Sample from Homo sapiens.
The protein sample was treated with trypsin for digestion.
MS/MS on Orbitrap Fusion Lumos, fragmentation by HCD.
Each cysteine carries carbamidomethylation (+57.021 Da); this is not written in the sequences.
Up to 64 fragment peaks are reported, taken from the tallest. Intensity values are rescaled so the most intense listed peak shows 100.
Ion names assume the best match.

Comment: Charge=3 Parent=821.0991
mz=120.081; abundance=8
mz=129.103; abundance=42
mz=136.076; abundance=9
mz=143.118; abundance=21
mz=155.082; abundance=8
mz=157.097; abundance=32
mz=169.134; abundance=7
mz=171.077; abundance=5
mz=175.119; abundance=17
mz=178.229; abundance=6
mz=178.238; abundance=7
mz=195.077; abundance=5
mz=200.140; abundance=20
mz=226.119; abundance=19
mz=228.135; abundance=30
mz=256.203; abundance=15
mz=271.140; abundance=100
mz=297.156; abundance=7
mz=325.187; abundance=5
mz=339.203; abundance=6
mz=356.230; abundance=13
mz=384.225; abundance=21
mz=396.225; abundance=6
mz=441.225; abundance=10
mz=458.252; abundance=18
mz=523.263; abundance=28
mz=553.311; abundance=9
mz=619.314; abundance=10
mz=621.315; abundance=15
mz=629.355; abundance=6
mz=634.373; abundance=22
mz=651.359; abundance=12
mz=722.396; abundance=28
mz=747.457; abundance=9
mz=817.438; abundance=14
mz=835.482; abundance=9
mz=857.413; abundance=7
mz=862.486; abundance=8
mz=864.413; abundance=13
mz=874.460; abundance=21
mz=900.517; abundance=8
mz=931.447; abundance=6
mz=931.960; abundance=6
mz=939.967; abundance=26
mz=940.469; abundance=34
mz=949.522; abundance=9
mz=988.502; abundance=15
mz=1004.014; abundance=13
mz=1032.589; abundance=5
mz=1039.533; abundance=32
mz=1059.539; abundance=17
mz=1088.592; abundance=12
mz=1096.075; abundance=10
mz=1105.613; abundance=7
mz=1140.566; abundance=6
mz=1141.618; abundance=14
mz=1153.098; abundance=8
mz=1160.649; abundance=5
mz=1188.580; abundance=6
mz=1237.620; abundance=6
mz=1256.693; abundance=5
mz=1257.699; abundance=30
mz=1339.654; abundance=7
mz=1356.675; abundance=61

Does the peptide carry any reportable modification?
Yes. Reportable: carbamylation on the N-terminus.

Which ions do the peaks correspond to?
y1 175.119
y3 458.252
y4 621.315
y6 817.438
y7 874.460
y8 988.502
y9 1059.539
y10 1188.580
y12 1356.675
y17++ 939.967
y18++ 1004.014
y19++ 1039.533
y20++ 1096.075
y21++ 1153.098
b1 157.097
b2 271.140
b3 384.225
b10 1105.613
b10++ 553.311
y3-NH3 441.225
y12-NH3 1339.654
y17-NH3++ 931.447
b10-NH3 1088.592
a1 129.103
a3 356.230
internal-PG 155.082
internal-AK 200.140
internal-NL 228.135
internal-PRPGD 523.263
imm. Y 136.076
y17++ M+1 940.469

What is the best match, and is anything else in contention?
(carb)-INLAKPRPGDPAEANGPVYPWR
How sure: good

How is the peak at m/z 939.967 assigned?
It is y17++ at m/z 939.967: the last 17 residues (PRPGDPAEANGPVYPWR), charge 2+.